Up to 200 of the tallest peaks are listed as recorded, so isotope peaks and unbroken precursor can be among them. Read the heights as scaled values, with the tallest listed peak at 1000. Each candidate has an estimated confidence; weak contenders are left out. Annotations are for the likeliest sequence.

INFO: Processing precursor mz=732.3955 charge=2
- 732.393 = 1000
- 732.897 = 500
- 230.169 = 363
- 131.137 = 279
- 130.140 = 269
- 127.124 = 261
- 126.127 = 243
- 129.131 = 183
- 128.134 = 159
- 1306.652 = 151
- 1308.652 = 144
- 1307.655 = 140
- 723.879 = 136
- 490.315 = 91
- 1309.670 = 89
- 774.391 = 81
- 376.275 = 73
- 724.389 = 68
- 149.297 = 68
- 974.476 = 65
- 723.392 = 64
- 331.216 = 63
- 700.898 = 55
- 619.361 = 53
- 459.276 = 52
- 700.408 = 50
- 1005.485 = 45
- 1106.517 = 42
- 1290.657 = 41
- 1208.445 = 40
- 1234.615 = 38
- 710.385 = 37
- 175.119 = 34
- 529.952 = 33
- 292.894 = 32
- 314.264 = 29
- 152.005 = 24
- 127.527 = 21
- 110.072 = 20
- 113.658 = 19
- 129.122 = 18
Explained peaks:
| m/z | ion |
|---|---|
| 126.127 | reporter ion |
| 127.124 | reporter ion |
| 128.134 | reporter ion |
| 129.131 | reporter ion |
| 130.140 | reporter ion |
| 131.137 | reporter ion |
| 230.169 | tag ion |
| 331.216 | b1 |
| 376.275 | y1 |
| 459.276 | b2 |
| 490.315 | y2 |
| 619.361 | y3 |
| 723.392 | parent-18^2+ |
| 723.879 | parent-17^2+ |
| 732.393 | parent^2+ |
| 732.897 | parent^2+ 13C |
| 774.391 | b5 |
| 974.476 | b7 |
Proposed peptide: [TMT6plex]-TQSNNAENK[TMT6plex], probability 99%
Monoisotopic mass: 1462.7782 Da; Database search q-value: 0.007

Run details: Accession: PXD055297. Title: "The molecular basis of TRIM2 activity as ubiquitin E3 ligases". Species listed for the study: Homo sapiens and Mus musculus. Sample details: method: TMT isobaric labelling, high pH reversed-phase fractionation, nanoLC-MS/MS DDA; fraction: fraction 7. Digestion: trypsin. Tandem mass spectra were obtained by HCD.